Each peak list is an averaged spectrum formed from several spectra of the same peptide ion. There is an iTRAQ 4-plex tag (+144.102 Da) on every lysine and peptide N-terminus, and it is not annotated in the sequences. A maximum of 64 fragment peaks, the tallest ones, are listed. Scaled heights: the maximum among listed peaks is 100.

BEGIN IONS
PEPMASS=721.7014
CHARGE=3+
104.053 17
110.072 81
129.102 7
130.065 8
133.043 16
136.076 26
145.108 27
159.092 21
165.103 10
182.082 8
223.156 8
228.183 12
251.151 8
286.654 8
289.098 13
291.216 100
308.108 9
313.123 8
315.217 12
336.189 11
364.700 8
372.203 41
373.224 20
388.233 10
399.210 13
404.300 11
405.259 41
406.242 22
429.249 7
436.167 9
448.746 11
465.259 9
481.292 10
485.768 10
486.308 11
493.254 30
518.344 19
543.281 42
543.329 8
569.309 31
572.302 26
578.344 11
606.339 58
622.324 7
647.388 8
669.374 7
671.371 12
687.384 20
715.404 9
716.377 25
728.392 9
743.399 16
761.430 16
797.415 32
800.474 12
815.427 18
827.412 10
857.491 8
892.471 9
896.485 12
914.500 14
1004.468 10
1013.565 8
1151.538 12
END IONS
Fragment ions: {"104.053": "immonium M", "110.072": "immonium H", "145.108": "whole tag", "159.092": "immonium W", "223.156": "int(LH-CO)", "251.151": "int(LH)", "291.216": "y1", "372.203": "b5 2+", "388.233": "y2-NH3", "405.259": "y2", "465.259": "a3", "485.768": "b7 2+", "493.254": "b3", "518.344": "y3", "543.281": "b8 2+", "578.344": "a4", "606.339": "b4", "647.388": "y4", "715.404": "a5", "743.399": "b5", "761.430": "y5", "827.412": "y12-NH3 2+", "892.471": "y6"}
Ranking:
  NSFLHINDWMNEINK 0.99
PTMs: only the fixed ones
Elemental formula: C91[13C]6H147N25[15N]2O27S
Calculated mass: 2162.0822 Da
Share of listed intensity explained: 53%
Order taken from the database: N1-F3, I6-N7

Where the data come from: The sample is from Plasmodium falciparum. Fragmented using HCD.